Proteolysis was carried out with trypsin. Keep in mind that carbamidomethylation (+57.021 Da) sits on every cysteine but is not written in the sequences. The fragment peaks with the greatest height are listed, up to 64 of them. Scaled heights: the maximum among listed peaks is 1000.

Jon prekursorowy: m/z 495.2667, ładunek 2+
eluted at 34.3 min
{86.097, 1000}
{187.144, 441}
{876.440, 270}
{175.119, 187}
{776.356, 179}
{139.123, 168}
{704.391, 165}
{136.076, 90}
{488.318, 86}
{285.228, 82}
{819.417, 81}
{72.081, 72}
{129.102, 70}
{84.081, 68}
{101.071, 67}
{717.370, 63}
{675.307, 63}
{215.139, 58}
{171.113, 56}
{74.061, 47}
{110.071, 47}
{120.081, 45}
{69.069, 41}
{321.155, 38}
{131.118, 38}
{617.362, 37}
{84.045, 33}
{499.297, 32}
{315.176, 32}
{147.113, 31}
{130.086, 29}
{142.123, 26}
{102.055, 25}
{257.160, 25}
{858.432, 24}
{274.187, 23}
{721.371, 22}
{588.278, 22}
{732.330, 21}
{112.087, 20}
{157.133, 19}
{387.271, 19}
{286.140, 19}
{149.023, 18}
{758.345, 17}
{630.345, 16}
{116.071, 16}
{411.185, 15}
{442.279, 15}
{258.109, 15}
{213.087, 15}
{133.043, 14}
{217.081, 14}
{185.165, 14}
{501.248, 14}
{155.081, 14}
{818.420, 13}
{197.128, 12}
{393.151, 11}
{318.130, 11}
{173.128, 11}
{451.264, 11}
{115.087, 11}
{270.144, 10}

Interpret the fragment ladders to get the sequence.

Precursor neutral mass is 988.519 Da (m/z 495.2667, charge state 2+).

y ladder (C-terminus first), start = water + proton (19.018):
y1 175.119: +156.101 = R
y2 274.187: +99.068 = V
y3 387.271: +113.084 = L/I
y4 488.318: +101.047 = T
y5 617.362: +129.044 = E
y6 704.391: +87.029 = S
y7 819.417: +115.026 = D
y8 876.440: +57.023 = G
Final y -> MH+: 113.09 = L/I

Reading the b ions from the N-terminus, with a proton (1.007) as the start:
b2 171.113: +170.106 = possibly A + V, or G + L/I (order not shown)
b3 286.140: +115.027 = D

It matches IGDSETIVR, which is 988.519 Da by calculation. The ladders do not distinguish L from I.

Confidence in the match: 99%
Annotation:
175.119 y1
274.187 y2
387.271 y3
488.318 y4
617.362 y5
704.391 y6
819.417 y7
876.440 y8
171.113 b2
286.140 b3
257.160 y2-NH3
858.432 y8-H2O
217.081 int(SE)
318.130 int(SET)
72.081 imm. V
74.061 imm. T
84.045 imm. E-H2O
86.097 imm. L/I
102.055 imm. E
112.087 imm. R-NH3
Apparently also in the isolation window: TITSSYYR [z=2] - b2 215.139, y3 501.248, y4 588.278, y5 675.307, y6 776.356